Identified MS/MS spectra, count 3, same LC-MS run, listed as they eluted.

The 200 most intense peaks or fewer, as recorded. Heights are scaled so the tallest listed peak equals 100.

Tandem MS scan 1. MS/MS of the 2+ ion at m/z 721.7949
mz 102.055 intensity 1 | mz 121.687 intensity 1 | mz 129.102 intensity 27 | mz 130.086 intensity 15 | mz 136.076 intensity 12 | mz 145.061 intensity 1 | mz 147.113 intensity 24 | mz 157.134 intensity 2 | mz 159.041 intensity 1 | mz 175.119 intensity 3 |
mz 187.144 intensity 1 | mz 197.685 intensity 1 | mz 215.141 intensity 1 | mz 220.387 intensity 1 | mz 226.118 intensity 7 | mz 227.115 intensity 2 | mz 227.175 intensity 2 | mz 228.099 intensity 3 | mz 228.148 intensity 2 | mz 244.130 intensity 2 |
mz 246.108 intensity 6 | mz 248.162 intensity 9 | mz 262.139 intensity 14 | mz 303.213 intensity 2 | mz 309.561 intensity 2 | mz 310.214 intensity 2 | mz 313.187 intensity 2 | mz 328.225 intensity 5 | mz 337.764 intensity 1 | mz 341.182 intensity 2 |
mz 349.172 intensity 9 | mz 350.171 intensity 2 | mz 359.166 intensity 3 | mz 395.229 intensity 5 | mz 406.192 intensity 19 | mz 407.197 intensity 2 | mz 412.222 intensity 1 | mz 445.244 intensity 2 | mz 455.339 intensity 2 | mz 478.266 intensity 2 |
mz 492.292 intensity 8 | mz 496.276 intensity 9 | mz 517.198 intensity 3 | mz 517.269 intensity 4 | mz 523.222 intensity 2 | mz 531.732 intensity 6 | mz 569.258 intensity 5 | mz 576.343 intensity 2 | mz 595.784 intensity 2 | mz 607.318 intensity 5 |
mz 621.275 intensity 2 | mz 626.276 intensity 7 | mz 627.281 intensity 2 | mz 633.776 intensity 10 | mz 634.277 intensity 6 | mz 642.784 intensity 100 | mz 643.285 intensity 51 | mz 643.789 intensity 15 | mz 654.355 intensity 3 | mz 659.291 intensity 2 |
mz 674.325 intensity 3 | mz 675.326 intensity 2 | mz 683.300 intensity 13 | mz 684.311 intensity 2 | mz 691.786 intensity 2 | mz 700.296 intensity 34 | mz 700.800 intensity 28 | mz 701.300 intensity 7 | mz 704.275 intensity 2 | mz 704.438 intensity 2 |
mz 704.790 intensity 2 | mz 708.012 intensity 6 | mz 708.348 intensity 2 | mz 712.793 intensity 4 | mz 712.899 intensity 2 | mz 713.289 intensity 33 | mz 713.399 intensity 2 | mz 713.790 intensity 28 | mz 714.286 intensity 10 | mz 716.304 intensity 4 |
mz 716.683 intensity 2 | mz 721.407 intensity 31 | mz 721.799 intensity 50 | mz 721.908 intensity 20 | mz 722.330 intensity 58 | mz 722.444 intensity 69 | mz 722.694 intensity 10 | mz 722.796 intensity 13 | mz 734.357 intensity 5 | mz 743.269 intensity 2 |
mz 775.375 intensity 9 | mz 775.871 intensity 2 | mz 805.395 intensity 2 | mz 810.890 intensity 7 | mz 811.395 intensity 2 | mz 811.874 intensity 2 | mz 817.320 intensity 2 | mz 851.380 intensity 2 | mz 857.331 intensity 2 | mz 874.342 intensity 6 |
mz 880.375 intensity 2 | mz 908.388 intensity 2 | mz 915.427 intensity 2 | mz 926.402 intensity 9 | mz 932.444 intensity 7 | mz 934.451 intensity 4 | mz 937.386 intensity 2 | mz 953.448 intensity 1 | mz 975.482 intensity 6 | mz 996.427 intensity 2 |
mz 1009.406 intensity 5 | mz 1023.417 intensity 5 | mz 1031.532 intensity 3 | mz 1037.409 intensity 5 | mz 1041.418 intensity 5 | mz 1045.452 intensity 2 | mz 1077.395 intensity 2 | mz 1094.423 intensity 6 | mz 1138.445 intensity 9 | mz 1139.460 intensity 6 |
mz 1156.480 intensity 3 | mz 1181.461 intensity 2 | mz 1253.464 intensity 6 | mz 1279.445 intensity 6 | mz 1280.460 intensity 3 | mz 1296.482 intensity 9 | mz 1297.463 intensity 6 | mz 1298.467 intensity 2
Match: (carb)-DSRDGWGGYGSDK
Estimated confidence: very likely, 90%
Labelled peaks: 147.113 (y1 +K), 262.139 (y2 +D), 349.172 (y3 +S), 406.192 (y4 +G), 569.258 (y5 +Y), 626.276 (y6 +G), 683.300 (y7 +G), 926.402 (y9 +GW), 1041.418 (y10 +D), 642.784 (y12++ +SR), 159.041 (b1 +(carb)-D), 517.198 (b4 +SRD), 817.320 (b7 +GWG), 874.342 (b8 +G), 1037.409 (b9 +Y), 1094.423 (b10 +G), 1181.461 (b11 +S), 1296.482 (b12 +D), 129.102 (y1-H2O), 130.086 (y1-NH3), 244.130 (y2-H2O), 851.380 (y8-H2O), 908.388 (y9-H2O), 1023.417 (y10-H2O), 633.776 (y12-H2O++), 743.269 (b6-NH3), 1077.395 (b10-NH3), 1279.445 (b12-NH3), 1009.406 (a9), 712.793 (precursor-H2O++), 713.289 (precursor-NH3++), 721.799 (precursor++), 145.061 (GS internal), 359.166 (SRD internal), 136.076 (immonium Y), 407.197 (y4 isotope), 627.281 (y6 isotope), 634.277 (y12-H2O++ isotope), 643.285 (y12++ isotope), 643.789 (y12++ 2nd isotope), 713.790 (precursor-NH3++ isotope), 714.286 (precursor-NH3++ 2nd isotope)

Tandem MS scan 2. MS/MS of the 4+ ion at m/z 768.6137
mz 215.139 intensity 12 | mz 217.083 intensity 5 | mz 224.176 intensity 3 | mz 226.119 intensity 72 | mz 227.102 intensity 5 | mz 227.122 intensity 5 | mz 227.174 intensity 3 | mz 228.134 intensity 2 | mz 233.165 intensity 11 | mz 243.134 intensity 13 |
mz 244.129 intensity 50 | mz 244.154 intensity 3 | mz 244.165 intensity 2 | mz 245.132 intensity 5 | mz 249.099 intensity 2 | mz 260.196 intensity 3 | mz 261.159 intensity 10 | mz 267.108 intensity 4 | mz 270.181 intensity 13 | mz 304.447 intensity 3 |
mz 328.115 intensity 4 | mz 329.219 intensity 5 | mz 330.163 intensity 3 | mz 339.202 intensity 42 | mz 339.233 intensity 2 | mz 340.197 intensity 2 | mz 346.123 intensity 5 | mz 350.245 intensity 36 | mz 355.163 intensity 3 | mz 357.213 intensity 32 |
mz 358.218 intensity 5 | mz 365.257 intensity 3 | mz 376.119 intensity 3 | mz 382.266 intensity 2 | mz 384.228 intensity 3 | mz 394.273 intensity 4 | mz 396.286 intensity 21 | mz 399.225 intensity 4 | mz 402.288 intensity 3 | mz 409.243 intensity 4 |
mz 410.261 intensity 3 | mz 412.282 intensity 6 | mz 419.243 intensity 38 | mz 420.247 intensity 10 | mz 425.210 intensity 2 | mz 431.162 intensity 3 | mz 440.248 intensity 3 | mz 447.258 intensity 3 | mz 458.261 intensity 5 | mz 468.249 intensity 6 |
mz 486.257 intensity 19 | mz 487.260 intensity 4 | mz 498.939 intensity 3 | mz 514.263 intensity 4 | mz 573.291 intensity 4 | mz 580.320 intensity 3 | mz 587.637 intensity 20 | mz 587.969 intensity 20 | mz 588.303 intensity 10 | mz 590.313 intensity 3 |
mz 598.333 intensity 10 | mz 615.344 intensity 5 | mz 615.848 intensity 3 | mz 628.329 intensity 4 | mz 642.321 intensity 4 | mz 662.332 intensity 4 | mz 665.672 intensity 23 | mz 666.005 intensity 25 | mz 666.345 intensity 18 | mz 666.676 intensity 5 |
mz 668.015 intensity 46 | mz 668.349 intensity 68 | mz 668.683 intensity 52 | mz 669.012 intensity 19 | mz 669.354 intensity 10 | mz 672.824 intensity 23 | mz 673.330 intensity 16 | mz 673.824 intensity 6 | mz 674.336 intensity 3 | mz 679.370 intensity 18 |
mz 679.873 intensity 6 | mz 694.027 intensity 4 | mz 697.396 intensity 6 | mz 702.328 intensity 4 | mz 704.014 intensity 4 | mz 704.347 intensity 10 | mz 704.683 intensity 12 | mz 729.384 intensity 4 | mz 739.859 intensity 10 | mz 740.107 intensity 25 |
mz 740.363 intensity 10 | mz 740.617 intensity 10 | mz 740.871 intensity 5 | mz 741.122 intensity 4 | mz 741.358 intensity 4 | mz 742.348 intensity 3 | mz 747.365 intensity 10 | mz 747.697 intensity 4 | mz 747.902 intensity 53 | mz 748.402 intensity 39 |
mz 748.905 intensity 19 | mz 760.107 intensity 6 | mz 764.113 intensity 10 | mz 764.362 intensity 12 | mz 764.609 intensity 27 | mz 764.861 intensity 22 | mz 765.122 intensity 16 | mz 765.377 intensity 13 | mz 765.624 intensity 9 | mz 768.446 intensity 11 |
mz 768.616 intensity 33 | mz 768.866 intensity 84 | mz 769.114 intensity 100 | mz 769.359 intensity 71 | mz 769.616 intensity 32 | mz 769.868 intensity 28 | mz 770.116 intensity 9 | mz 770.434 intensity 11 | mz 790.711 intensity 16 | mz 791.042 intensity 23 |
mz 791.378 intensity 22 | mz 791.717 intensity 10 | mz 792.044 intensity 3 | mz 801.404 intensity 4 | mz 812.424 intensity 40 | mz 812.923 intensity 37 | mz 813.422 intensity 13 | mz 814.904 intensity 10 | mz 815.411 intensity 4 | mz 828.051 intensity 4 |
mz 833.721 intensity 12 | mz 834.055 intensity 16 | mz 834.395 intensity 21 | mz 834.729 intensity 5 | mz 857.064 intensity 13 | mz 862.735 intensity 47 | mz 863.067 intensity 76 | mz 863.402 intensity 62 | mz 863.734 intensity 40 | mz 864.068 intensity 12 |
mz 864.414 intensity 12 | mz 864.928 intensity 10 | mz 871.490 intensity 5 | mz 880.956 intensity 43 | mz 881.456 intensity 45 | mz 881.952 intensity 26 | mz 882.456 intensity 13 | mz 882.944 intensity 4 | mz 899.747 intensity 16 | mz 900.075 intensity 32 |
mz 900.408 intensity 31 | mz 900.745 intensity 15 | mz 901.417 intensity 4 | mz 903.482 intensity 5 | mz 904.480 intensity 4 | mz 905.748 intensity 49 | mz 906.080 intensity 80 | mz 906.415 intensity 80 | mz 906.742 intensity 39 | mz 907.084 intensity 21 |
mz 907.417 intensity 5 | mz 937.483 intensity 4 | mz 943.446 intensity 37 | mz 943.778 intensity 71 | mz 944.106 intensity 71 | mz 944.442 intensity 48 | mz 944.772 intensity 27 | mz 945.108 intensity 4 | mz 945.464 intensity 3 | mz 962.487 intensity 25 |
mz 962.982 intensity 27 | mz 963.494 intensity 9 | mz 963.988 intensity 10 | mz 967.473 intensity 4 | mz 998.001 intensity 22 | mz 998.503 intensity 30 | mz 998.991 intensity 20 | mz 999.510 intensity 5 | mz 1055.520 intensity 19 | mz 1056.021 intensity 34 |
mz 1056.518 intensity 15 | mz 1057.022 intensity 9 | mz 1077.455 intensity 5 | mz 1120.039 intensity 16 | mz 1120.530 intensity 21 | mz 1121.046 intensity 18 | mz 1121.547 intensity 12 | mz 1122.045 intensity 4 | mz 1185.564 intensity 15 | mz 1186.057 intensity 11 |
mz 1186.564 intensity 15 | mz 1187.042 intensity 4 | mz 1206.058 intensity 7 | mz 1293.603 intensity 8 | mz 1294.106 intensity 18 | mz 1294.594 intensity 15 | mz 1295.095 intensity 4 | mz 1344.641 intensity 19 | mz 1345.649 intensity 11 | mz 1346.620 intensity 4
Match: DKLESEMEDAYHEHQANLLRQDLMR
Estimated confidence: near certain, 99%
Labelled peaks: 419.243 (y3 +LMR), 662.332 (y5 +QD), 615.344 (y10++), 679.370 (y11++ +Q), 747.902 (y12++ +H), 498.939 (y12+++), 812.424 (y13++ +E), 880.956 (y14++ +H), 587.637 (y14+++), 962.487 (y15++ +Y), 998.001 (y16++ +A), 665.672 (y16+++), 1055.520 (y17++ +D), 704.014 (y17+++), 1120.039 (y18++ +E), 1185.564 (y19++ +M), 790.711 (y19+++), 833.721 (y20+++ +E), 1293.603 (y21++ +S), 862.735 (y21+++), 905.748 (y22+++ +E), 943.446 (y23+++ +L), 739.859 (y24++++ +K), 244.129 (b2 +DK), 357.213 (b3 +L), 486.257 (b4 +E), 573.291 (b5 +S), 702.328 (b6 +E), 1077.455 (b9 +MED), 801.404 (y6-NH3), 226.119 (b2-H2O), 227.102 (b2-NH3), 339.202 (b3-H2O), 468.249 (b4-H2O), 329.219 (a3), 458.261 (a4), 674.336 (a6), 764.113 (precursor-H2O++++), 764.362 (precursor-NH3++++), 768.616 (precursor++++), 215.139 (LE-CO internal), 217.083 (ES internal), 227.174 (LL internal), 228.134 (NL internal), 243.134 (LE internal), 245.132 (LM internal), 249.099 (HE-H2O internal), 267.108 (HE internal), 328.115 (ESE-H2O internal), 346.123 (ESE internal), 376.119 (MED internal), 227.122 (b2-H2O isotope), 358.218 (b3 isotope), 420.247 (y3 isotope), 487.260 (b4 isotope), 587.969 (y14+++ isotope), 588.303 (y14+++ 2nd isotope), 615.848 (y10++ isotope), 666.005 (y16+++ isotope), 666.345 (y16+++ 2nd isotope), 666.676 (y16+++ 3rd isotope), 679.873 (y11++ isotope), 740.107 (y24++++ isotope), 740.363 (y24++++ 2nd isotope), 740.617 (y24++++ 3rd isotope), 748.402 (y12++ isotope), 748.905 (y12++ 2nd isotope), 764.609 (precursor-NH3++++ isotope), 764.861 (precursor-NH3++++ 2nd isotope), 768.866 (precursor++++ isotope), 769.114 (precursor++++ 2nd isotope), 769.359 (precursor++++ 3rd isotope), 791.042 (y19+++ isotope), 791.378 (y19+++ 2nd isotope), 791.717 (y19+++ 3rd isotope), 812.923 (y13++ isotope), 813.422 (y13++ 2nd isotope), 834.055 (y20+++ isotope), 834.395 (y20+++ 2nd isotope), 834.729 (y20+++ 3rd isotope), 863.067 (y21+++ isotope), 863.402 (y21+++ 2nd isotope), 863.734 (y21+++ 3rd isotope), 881.456 (y14++ isotope), 881.952 (y14++ 2nd isotope), 882.456 (y14++ 3rd isotope), 906.080 (y22+++ isotope), 906.415 (y22+++ 2nd isotope), 906.742 (y22+++ 3rd isotope), 943.778 (y23+++ isotope), 944.106 (y23+++ 2nd isotope), 944.442 (y23+++ 3rd isotope), 962.982 (y15++ isotope), 998.503 (y16++ isotope), 1056.021 (y17++ isotope), 1056.518 (y17++ 2nd isotope), 1057.022 (y17++ 3rd isotope), 1186.057 (y19++ isotope), 1186.564 (y19++ 2nd isotope), 1294.106 (y21++ isotope)

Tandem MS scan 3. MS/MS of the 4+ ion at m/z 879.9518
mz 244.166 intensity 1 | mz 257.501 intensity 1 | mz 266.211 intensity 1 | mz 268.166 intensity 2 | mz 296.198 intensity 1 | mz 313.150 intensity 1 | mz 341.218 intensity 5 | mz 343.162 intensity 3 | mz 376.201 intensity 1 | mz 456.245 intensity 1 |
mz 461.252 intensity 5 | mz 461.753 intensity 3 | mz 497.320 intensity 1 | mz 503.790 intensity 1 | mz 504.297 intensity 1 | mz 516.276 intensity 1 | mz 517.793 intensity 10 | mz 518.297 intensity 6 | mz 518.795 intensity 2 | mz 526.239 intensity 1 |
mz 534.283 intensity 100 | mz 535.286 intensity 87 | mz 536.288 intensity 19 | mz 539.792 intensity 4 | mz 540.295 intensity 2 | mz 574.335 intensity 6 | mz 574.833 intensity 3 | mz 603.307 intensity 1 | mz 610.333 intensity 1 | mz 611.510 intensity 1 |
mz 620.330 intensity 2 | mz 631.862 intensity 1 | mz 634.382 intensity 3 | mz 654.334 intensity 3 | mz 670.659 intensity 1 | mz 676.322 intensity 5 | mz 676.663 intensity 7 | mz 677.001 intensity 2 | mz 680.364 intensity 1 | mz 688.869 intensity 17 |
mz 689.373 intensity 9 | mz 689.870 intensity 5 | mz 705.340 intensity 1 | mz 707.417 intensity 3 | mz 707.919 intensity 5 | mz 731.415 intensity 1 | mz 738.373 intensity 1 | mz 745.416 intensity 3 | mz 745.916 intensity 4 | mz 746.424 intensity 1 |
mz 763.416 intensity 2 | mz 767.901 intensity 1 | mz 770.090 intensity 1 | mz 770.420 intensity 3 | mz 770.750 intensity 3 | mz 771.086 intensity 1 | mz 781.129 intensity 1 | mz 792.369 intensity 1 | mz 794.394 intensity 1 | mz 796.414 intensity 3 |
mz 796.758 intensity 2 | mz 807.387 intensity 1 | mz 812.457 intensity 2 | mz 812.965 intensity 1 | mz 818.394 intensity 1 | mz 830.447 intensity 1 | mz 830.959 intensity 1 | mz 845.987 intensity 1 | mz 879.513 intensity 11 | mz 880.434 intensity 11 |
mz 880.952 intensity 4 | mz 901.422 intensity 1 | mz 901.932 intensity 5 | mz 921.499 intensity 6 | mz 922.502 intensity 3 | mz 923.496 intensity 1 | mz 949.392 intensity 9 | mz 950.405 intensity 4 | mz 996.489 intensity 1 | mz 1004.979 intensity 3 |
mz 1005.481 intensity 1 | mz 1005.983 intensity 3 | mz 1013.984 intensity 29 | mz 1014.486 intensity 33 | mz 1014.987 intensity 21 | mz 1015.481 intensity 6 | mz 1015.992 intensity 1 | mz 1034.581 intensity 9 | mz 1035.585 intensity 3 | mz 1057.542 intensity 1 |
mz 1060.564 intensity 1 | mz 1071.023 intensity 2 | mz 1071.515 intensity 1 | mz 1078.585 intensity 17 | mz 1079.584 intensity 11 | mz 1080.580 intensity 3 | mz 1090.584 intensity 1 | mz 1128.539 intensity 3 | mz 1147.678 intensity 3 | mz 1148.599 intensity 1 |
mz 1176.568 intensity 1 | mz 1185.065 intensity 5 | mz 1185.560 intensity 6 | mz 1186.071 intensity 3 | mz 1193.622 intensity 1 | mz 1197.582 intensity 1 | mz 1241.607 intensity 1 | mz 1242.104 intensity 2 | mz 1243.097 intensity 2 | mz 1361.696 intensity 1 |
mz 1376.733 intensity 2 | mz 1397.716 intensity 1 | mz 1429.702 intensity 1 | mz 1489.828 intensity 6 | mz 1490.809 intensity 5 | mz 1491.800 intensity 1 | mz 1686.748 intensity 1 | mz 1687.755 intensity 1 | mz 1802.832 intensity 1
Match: KPGYHAPVALLNDIPQSTEQYDPFAEHRPPK isolated at M+1
Estimated confidence: very likely, 90%
Labelled peaks: 244.166 (y2 +PK), 341.218 (y3 +P), 497.320 (y4 +R), 634.382 (y5 +H), 763.416 (y6 +E), 1078.585 (y9 +PFA), 539.792 (y9++), 1193.622 (y10 +D), 807.387 (y13++ +EQY), 901.422 (y15++ +ST), 1013.984 (y17++ +PQ), 676.322 (y17+++), 1185.065 (y20++ +NDI), 1241.607 (y21++ +L), 654.334 (b6), 376.201 (b7++ +P), 921.499 (b9 +VA), 461.252 (b9++), 1034.581 (b10 +L), 517.793 (b10++), 1147.678 (b11 +L), 574.335 (b11++), 1376.733 (b13 +ND), 688.869 (b13++), 1489.828 (b14 +I), 745.416 (b14++), 1060.564 (y9-H2O), 1176.568 (y10-NH3), 1004.979 (y17-H2O++), 680.364 (b13-NH3++), 268.166 (APV internal), 313.150 (PQS internal), 343.162 (LND internal), 456.245 (LLND internal), 526.239 (PGYHA internal), 738.373 (PFAEHR internal), 461.753 (b9++ isotope), 518.297 (b10++ isotope), 518.795 (b10++ 2nd isotope), 540.295 (y9++ isotope), 574.833 (b11++ isotope), 676.663 (y17+++ isotope), 677.001 (y17+++ 2nd isotope), 689.373 (b13++ isotope), 689.870 (b13++ 2nd isotope), 745.916 (b14++ isotope), 746.424 (b14++ 2nd isotope), 922.502 (b9 isotope), 1005.481 (y17-H2O++ isotope), 1014.486 (y17++ isotope), 1014.987 (y17++ 2nd isotope), 1015.481 (y17++ 3rd isotope), 1035.585 (b10 isotope), 1079.584 (y9 isotope), 1080.580 (y9 2nd isotope), 1185.560 (y20++ isotope), 1186.071 (y20++ 2nd isotope), 1242.104 (y21++ isotope)

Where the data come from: The analysed material came from Homo sapiens. Recorded for this sample: strain: U2OS; treatment: untreated; time: 0 h; extract: His10-SUMO-2 conjugate purification (denaturing). The protease used was trypsin. The fragments were produced by HCD.